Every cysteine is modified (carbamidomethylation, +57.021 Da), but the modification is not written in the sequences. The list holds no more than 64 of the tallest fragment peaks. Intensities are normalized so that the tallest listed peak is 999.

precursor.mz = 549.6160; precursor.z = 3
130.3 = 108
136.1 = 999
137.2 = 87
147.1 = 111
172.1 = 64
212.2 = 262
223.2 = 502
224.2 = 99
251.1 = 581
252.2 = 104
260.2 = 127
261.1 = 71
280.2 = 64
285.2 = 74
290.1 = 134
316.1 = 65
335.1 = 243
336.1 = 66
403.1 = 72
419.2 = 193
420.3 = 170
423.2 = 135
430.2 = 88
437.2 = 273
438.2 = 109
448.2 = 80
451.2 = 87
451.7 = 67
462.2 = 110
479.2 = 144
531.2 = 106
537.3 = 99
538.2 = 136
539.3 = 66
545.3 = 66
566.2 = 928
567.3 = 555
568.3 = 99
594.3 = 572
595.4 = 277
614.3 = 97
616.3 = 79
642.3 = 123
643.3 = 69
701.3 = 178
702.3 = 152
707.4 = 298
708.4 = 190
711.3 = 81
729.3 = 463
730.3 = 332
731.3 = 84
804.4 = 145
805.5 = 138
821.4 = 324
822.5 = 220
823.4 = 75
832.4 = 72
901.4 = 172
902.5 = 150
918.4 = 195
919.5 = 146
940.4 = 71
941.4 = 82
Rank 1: HIWEYPNLGNYLK [0.99]
PTMs: none; Elemental formula: C79H111N19O20; Calculated mass: 1645.8253 Da; Mass error: +0.5 ppm; Intensity explained: 63%; Bond coverage: 11 of 12; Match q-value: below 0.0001; Taxon: Trichodesmium erythraeum; Neutral mass: 1645.826 Da; Residues the ladder does not order: H1-I2
Labelled peaks: 136.1 is imm. Y, 147.1 is y1, 212.2 is y3^2+, 223.2 is a2, 251.1 is b2, 260.2 is y2, 419.2 is b3-18, 423.2 is y3, 437.2 is b3, 438.2 is b3 M+1, 537.3 is y4, 538.2 is a4, 566.2 is b4, 594.3 is y5, 595.4 is y5 M+1, 701.3 is a5, 707.4 is y6, 711.3 is b5-18, 729.3 is b5, 804.4 is y7-17, 821.4 is y7, 822.5 is y7 M+1, 901.4 is y8-17, 918.4 is y8, 919.5 is y8 M+1, 940.4 is b7

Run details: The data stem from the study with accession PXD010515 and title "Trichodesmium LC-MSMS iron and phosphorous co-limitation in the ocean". Source organism: Trichodesmium erythraeum IMS101. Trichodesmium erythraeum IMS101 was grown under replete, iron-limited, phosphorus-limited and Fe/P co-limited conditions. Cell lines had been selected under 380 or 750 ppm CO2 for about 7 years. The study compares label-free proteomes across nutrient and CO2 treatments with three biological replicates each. The sample: strain: IMS101. Digestion enzyme: trypsin. Run on Orbitrap Fusion. Fragment masses are of low resolution, good to about 0.5 m/z.